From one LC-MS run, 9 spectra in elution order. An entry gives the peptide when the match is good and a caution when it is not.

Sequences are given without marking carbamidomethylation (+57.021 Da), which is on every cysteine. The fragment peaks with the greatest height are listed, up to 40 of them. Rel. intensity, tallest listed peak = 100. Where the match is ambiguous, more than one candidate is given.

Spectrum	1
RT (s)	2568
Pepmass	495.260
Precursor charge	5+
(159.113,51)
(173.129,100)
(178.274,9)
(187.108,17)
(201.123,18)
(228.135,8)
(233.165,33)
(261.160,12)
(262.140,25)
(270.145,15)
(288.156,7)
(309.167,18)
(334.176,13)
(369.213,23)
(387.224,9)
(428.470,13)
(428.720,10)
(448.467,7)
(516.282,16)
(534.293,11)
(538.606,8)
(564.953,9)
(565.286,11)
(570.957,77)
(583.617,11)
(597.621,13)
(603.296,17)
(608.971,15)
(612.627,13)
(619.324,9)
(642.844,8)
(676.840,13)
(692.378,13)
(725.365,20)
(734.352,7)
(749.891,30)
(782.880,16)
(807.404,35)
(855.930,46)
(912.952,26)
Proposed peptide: SISVFINPDDVTRPHFRIDDK via the M+1 peak 0.99
Annotation: SV-CO internal = 159.113 | a2 = 173.129 | SV internal = 187.108 | b2 = 201.123 | IN internal = 228.135 | FI-CO internal = 233.165 | FI internal = 261.160 | y2 = 262.140 | b3-H2O = 270.145 | b3 = 288.156 | SVF internal = 334.176 | b4-H2O = 369.213 | b4 = 387.224 | b5-H2O = 516.282 | b5 = 534.293 | y13(3+) = 538.606 | y14(3+) = 570.957 | y15(3+) = 608.971 | y10(2+) = 642.844 | y11(2+) = 692.378 | y12(2+) = 749.891 | y13(2+) = 807.404 | y14(2+) = 855.930 | y15(2+) = 912.952

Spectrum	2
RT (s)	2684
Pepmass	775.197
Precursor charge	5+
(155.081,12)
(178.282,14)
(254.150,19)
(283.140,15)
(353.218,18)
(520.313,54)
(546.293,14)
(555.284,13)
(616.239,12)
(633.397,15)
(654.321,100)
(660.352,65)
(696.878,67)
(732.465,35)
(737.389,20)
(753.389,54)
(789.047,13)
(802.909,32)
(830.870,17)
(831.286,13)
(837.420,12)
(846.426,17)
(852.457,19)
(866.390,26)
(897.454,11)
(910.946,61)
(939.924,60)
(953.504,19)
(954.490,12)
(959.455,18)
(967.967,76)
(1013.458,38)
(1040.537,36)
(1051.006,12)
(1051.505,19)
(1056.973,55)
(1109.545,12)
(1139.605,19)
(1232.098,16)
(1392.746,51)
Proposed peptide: no peptide assigned

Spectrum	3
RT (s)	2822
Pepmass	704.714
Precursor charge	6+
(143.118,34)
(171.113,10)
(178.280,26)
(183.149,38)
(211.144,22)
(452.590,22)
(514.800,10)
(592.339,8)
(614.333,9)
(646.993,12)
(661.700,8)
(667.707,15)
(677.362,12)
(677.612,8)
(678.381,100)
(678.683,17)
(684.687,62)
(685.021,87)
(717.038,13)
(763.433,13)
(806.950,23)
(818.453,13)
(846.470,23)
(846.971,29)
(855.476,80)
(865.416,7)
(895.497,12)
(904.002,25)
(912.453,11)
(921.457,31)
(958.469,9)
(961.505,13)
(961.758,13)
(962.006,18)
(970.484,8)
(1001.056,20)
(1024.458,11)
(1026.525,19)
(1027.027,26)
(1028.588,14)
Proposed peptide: AVPIPPHPIYIPPSMMEHTLPPPPSGLPFNAQPRERLK via the M+1 peak 0.60
Annotation: a2 = 143.118 | b2 = 171.113 | PI-CO internal = 183.149 | PI internal = 211.144 | y11(3+) = 452.590 | y18(3+) = 667.707 | y11(2+) = 678.381 | y13(2+) = 763.433 | y14(2+) = 806.950 | y15-H2O(2+) = 846.470 | y15-NH3(2+) = 846.971 | y15(2+) = 855.476 | y16-NH3(2+) = 895.497 | y16(2+) = 904.002 | y18(2+) = 1001.056

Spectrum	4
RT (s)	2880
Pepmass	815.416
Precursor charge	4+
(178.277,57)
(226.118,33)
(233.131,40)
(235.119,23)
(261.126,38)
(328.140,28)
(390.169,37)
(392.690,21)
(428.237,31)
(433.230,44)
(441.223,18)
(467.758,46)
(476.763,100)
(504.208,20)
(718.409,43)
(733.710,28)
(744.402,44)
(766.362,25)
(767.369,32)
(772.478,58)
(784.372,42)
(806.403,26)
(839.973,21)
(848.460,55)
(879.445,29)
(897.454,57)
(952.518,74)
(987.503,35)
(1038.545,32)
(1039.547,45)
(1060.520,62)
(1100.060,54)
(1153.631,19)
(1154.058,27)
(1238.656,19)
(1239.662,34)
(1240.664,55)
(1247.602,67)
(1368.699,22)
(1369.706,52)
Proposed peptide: (+43.01)-FHLQNTLYPQYDPVYRLDPHGGGLLSSK 0.35
Annotation: PQ internal = 226.118 | PH internal = 235.119 | b2 = 328.140 | b6(2+) = 392.690 | y9(2+) = 428.237 | b3 = 441.223 | y10-H2O(2+) = 467.758 | y10(2+) = 476.763 | PQYD internal = 504.208 | y8 = 718.409 | y20(3+) = 733.710 | PVYRLD internal = 744.402 | b6-H2O = 766.362 | b6 = 784.372 | y16(2+) = 848.460 | b7-H2O = 879.445 | b7 = 897.454 | y10 = 952.518 | y18(2+) = 987.503 | b8 = 1060.520 | y20(2+) = 1100.060 | b18(2+) = 1154.058

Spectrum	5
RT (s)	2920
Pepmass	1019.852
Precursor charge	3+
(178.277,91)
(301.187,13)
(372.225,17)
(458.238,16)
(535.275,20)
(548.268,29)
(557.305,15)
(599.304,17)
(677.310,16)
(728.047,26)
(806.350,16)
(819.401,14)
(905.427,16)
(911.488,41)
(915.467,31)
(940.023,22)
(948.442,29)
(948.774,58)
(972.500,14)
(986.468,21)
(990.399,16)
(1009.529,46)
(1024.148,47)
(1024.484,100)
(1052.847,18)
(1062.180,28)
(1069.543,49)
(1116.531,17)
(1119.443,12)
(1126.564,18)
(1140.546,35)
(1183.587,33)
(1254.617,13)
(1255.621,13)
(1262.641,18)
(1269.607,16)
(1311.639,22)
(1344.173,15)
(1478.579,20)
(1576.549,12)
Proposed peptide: SPFAGSGILAATNSTELGIMEPSSPNPSPVK via the M+1 peak 0.50
Annotation: b11 = 972.500 | y10 = 1009.529 | y21-H2O(2+) = 1069.543 | y25(2+) = 1255.621 | y12 = 1269.607

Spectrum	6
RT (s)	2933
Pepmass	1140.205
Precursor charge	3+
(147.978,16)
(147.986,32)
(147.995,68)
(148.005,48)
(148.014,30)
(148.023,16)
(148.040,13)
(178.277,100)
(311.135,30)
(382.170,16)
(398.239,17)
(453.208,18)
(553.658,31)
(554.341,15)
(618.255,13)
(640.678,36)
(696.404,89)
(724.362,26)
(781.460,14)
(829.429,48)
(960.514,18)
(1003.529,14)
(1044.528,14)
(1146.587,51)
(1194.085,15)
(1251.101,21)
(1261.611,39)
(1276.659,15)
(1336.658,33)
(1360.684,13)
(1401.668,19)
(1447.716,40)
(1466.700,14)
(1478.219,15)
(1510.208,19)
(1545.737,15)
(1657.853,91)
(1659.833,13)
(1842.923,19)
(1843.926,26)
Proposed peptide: EAQAAM(+15.99)EGLN(+0.98)GQDLMGQPISVDWCFVRGPPK 0.75; alternatively EAQAAM(+15.99)EGLNGQDLMGQPISVDWCFVRGPPK via the M+1 peak 0.15
The 1 Da shift has two readings: isotope or deamidation.
Annotation for the first candidate: b3-H2O = 311.135 | b4-H2O = 382.170 | y4 = 398.239 | b5-H2O = 453.208 | y5 = 554.341 | b6 = 618.255 | y12(2+) = 724.362 | y14(2+) = 829.429 | y8 = 960.514 | y9 = 1146.587 | y21(2+) = 1194.085 | y10 = 1261.611 | y24(2+) = 1336.658 | y11 = 1360.684 | y12 = 1447.716 | y27-CH4SO(2+) = 1478.219 | y27(2+) = 1510.208 | y28(2+) = 1545.737 | y14 = 1657.853 | y16 = 1842.923 | y16 M+1 = 1843.926

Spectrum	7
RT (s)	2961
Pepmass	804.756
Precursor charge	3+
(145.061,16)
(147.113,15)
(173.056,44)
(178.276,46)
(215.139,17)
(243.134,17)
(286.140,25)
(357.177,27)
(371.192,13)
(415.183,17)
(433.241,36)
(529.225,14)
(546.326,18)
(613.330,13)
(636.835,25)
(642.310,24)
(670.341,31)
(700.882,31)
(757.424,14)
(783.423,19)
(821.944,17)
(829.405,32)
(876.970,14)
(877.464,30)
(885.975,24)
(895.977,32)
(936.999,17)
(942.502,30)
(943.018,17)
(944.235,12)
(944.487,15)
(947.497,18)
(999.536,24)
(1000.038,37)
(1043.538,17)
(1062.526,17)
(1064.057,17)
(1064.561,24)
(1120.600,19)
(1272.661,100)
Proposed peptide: (+43.01)-ELENLQELKPLDQCLIGQTK 0.90
Annotation: a1 = 145.061 | y1 = 147.113 | b1 = 173.056 | LE-CO internal = 215.139 | LE internal = 243.134 | b2 = 286.140 | LEN internal = 357.177 | LQE internal = 371.192 | b3 = 415.183 | y4 = 433.241 | b4 = 529.225 | y5 = 546.326 | y11(2+) = 636.835 | b5 = 642.310 | y12(2+) = 700.882 | y13(2+) = 757.424 | y14(2+) = 821.944 | y15-H2O(2+) = 876.970 | y15-NH3(2+) = 877.464 | y15(2+) = 885.975 | y8 = 947.497 | y17(2+) = 999.536 | y17(2+) M+1 = 1000.038 | y9 = 1062.526 | y18(2+) = 1064.057 | y18(2+) M+1 = 1064.561 | y19(2+) = 1120.600 | y11 = 1272.661

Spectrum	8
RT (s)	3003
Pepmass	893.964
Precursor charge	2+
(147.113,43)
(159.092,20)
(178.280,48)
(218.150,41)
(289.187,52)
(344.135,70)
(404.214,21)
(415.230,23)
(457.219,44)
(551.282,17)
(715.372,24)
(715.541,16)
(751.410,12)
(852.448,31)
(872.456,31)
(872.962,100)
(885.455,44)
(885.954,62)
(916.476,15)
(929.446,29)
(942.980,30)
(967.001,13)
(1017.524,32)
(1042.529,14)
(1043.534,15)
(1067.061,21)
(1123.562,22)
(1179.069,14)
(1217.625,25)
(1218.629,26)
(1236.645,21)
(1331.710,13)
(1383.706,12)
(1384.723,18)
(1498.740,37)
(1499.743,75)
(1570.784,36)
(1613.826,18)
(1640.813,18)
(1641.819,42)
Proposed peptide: (+43.01)-GWGLLGPRNELFDAAK 0.90
Annotation: y1 = 147.113 | imm. W = 159.092 | y2 = 218.150 | y3 = 289.187 | b3 = 344.135 | y4 = 404.214 | b4 = 457.219 | y5 = 551.282 | p-NH3(2+) = 885.455 | p-NH3(2+) M+1 = 885.954 | b10 = 1123.562 | y11 = 1217.625 | b11-H2O = 1218.629 | b11 = 1236.645 | b12 = 1383.706 | b13 = 1498.740 | b15 = 1640.813

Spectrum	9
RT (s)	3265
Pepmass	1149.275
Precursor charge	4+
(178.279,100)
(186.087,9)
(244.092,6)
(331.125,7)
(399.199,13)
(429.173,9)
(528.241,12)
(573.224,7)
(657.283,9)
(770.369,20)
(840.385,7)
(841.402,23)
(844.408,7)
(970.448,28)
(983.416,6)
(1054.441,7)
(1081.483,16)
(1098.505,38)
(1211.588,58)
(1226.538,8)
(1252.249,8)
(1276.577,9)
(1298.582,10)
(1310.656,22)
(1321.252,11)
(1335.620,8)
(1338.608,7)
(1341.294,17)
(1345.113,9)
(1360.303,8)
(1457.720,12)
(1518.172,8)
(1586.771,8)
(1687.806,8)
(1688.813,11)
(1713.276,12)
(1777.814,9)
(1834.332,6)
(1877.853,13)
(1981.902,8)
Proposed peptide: unidentified

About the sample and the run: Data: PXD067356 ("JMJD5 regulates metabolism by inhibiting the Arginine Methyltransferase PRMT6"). Organisms in this study: Homo sapiens and Mus musculus. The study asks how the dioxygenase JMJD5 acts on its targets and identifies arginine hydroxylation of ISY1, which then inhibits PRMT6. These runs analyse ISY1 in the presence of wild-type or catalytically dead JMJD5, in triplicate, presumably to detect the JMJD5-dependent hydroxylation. For digestion, trypsin was used. How were the spectra acquired? On Orbitrap Fusion Lumos, using HCD.